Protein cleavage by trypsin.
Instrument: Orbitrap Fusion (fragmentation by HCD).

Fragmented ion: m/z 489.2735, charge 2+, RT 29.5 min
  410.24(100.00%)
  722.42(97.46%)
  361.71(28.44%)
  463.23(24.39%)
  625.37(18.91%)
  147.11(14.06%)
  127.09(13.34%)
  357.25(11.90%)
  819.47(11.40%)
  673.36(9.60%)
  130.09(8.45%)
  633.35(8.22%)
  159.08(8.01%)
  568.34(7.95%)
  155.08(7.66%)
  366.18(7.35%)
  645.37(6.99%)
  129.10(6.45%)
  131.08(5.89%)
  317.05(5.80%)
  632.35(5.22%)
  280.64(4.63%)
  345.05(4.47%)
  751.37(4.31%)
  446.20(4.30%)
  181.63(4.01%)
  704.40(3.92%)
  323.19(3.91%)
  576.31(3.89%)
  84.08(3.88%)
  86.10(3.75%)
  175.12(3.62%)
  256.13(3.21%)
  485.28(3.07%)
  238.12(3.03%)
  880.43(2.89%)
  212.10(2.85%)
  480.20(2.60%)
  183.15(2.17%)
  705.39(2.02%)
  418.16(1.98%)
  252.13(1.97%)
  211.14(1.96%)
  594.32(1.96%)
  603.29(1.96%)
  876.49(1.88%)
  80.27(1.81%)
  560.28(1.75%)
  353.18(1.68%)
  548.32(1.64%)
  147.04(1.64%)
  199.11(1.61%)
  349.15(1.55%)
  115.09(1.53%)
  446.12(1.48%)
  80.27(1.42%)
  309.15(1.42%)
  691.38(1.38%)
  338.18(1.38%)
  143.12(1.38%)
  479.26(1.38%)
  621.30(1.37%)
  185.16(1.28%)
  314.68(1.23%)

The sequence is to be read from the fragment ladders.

The precursor is at m/z 489.2735, its charge is 2+, and its neutral mass is 976.532 Da.

Reading the y ions from the C-terminus, with water plus a proton (19.018) as the start:
y1 147.11: +128.09 = K
y3 357.25: +210.14 = maybe L/I + P; order not shown
y5 568.34: +211.09 = maybe N + P; order not shown
y6 625.37: +57.03 = G
y7 722.42: +97.05 = P
y8 819.47: +97.05 = P
y9 876.49: +57.02 = G
From the end of the y ladder to the whole peptide (MH+): 101.05 = T

In the b series, reading runs from the N-terminus and begins at a proton (1.007):
b2 159.08: +158.07 = maybe A + S, or G + T; order not shown
b3 256.13: +97.05 = P
b4 353.18: +97.05 = P
b 621.30: +268.12 = a gap that this step does not resolve
Spacing between the final b ion and MH+ minus water: 338.23 = a gap that this step does not resolve

Partial sequence: TGPPG[211.09 Da][210.14 Da]K.

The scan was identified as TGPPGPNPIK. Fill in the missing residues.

The gap of 211.09 is PN, calculated 211.096.
The gap of 210.14 is PI, calculated 210.137.
The peptide's calculated mass is 976.534 Da.

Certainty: confident
Peak labels:
y1 147.11
y3 357.25
y5 568.34
y6 625.37
y7 722.42
y7^2 361.71
y8 819.47
y8^2 410.24
y9 876.49
b2 159.08
b3 256.13
b4 353.18
b7 621.30
y1-H2O 129.10
y1-NH3 130.09
y7-NH3 705.39
b3-H2O 238.12
b7-H2O 603.29
a2 131.08
int. GP-CO 127.09
int. GP 155.08
int. PI-CO 183.15
int. PI 211.14
int. PN 212.10
int. GPP 252.13
int. PNP 309.15
int. PGPN 366.18
int. PPGPN 463.23
int. PGPNPI 576.31
immonium K-NH3 84.08
immonium L/I 86.10